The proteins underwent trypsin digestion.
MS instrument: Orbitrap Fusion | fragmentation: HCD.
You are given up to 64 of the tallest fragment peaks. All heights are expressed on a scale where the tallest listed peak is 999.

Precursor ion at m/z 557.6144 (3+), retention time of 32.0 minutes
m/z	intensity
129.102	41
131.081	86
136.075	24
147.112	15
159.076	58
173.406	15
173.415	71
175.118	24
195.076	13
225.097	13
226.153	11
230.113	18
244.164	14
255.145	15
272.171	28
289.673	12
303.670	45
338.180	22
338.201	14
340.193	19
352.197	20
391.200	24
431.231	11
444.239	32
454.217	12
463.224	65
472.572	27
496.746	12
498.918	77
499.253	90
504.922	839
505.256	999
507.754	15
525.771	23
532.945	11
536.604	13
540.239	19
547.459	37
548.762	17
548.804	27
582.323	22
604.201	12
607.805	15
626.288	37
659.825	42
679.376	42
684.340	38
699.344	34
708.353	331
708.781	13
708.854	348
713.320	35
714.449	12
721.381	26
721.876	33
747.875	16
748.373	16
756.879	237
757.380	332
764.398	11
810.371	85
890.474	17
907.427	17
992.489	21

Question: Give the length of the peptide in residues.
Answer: It has 17 residues.

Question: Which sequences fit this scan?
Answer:
#1 SAPPTRGPPPSYGGSSR [very high, 99%]

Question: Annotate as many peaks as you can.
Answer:
175.118 → y1
463.224 → y5
626.288 → y6
713.320 → y7
810.371 → y8
907.427 → y9
454.217 → y9^2+
659.825 → y13^2+
708.353 → y14^2+
472.572 → y14^3+
756.879 → y15^2+
504.922 → y15^3+
159.076 → b2
764.398 → b8
431.231 → b9^2+
699.344 → y14-18^2+
747.875 → y15-18^2+
131.081 → a2
136.075 → imm. Y
505.256 → y15^3+ isotope
708.854 → y14^2+ isotope
748.373 → y15-18^2+ isotope
757.380 → y15^2+ isotope